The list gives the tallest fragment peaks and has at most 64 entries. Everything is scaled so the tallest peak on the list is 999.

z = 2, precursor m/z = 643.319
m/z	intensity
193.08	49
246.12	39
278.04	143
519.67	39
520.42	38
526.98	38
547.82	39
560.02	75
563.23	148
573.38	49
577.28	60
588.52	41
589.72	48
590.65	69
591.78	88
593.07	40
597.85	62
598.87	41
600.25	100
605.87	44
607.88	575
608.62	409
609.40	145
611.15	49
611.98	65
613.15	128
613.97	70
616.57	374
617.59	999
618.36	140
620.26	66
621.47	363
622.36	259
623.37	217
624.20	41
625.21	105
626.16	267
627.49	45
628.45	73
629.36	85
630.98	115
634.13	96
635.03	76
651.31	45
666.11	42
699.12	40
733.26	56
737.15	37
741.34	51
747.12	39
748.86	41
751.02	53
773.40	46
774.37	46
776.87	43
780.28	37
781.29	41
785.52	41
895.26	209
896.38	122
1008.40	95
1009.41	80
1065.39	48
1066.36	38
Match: [Carbamidomethyl]-YGIDEYLEVK, medium, 70% or none of these, very low, 30%
Measured neutral mass: 1284.623 Da
Labelled peaks:
  193.08 a1
  246.12 y2
  278.04 b2
  651.31 y5
  895.26 y7
  896.38 y7 iso1
  1008.40 y8
  1065.39 y9
  1066.36 y9 iso1

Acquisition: Sample conditions: material: liver. Proteins were proteolysed with trypsin. How were the ions fragmented? By CID. Low-resolution MS/MS; allow 0.5 m/z on fragment masses.